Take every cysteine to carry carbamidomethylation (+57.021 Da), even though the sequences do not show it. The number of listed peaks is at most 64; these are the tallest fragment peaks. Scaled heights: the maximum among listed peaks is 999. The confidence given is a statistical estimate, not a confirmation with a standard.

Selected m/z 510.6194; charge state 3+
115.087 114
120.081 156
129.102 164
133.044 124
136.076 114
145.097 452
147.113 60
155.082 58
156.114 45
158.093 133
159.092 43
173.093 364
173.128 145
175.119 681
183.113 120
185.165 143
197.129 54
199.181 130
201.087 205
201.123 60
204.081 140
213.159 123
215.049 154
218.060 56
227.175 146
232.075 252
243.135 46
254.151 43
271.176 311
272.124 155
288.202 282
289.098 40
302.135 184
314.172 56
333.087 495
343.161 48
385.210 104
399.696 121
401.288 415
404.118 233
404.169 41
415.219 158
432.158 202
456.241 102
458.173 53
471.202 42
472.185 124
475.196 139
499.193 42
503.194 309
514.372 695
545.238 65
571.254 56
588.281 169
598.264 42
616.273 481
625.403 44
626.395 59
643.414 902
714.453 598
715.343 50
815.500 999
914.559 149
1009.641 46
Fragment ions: y1 +R (175.119) | y2 +L (288.202) | y3 +I (401.288) | y4 +L (514.372) | y5 +E (643.414) | y6 +A (714.453) | y7 +T (815.500) | y8 +V (914.559) | b2 +AC (232.075) | b3 +G (289.098) | b4 +D (404.118) | b5 +V (503.194) | b6 +L (616.273) | b7 +V (715.343) | y1-NH3 (158.093) | y2-NH3 (271.176) | y5-H2O (625.403) | y5-NH3 (626.395) | y9-H2O (1009.641) | b6-H2O (598.264) | a2 (204.081) | a5 (475.196) | a6 (588.281) | internal-TA-CO (145.097) | internal-TA-H2O (155.082) | internal-TA (173.093) | internal-VT-CO (173.128) | internal-VT-H2O (183.113) | internal-VL-CO (185.165) | internal-LI-CO (199.181) | internal-AE (201.087) | internal-VT (201.123) | internal-VL (213.159) | internal-CG (218.060) | internal-LI (227.175) | internal-EL (243.135) | internal-GDV (272.124) | internal-TAE (302.135) | internal-AEL (314.172) | internal-CGD (333.087) | internal-GDVL (385.210) | internal-TAEL (415.219) | internal-CGDV (432.158) | C(cam) immonium (133.044)
Putative peptide: ACGDVLVTAELILR
Conf.: high
Formula: C66H116N18O21S
Precursor mass error: +5.3 ppm
Intensity explained: 87%
Cleavages seen: 12 of 13

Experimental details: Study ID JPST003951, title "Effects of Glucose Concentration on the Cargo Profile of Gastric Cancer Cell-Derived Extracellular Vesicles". Organism of origin: Mus musculus. Sample conditions: strain: GAN-KP gastric cancer cells; material: extracellular vesicles from conditioned medium. Proteins were subjected to digestion with trypsin. Instrument | Q Exactive.